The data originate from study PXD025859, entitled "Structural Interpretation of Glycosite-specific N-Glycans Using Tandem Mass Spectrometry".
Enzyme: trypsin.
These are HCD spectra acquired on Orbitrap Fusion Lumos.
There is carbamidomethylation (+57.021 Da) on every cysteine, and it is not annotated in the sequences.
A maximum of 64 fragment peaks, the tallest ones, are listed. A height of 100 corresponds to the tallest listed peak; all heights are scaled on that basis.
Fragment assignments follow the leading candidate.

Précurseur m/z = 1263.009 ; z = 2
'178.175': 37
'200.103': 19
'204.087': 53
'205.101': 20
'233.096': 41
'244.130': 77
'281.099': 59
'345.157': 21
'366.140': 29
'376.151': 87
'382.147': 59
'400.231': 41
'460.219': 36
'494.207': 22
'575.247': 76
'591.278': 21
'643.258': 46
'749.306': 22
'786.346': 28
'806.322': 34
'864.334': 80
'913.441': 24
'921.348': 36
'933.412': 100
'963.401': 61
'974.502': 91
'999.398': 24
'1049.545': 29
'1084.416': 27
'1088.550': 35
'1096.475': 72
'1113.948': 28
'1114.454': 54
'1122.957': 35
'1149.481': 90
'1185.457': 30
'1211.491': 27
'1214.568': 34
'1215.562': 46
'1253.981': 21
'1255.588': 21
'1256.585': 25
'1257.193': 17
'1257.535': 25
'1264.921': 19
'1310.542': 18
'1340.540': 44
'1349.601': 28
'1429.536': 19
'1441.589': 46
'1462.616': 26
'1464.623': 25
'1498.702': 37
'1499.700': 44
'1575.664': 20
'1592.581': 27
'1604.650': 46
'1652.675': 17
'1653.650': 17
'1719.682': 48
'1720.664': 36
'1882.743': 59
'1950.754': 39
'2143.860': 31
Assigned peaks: 281.099 is y2 +MM, 382.147 is y3 +T, 643.258 is y6 +GGF, 806.322 is y7 +Y, 921.348 is y8 +D, 1084.416 is y9 +Y, 1185.457 is y10 +T, 1429.536 is y12 +DE, 1592.581 is y13 +Y, 1950.754 is y16 +PNF, 200.103 is b2 +AQ, 460.219 is b4 +PY, 575.247 is b5 +D, 786.346 is b7 +PN, 933.412 is b8 +F, 1096.475 is b9 +Y, 1211.491 is b10 +D, 1340.540 is b11 +E, 1441.589 is b12 +T, 1604.650 is b13 +Y, 1719.682 is b14 +D, 1882.743 is b15 +Y, 2143.860 is b18 +GGF, 205.101 is int TM-CO, 233.096 is int TM, 376.151 is int PYD
Sequences that fit:
1) AQPYDPNFYDETYDYGGFTMM [99%]
Share of listed intensity explained: 46%
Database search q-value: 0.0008
Observed mass: 2524.003 Da
Peptide ends: one end was not made by the enzyme
Order not shown by the fragments: A1-Q2, P3-Y4, P6-N7, G16-F18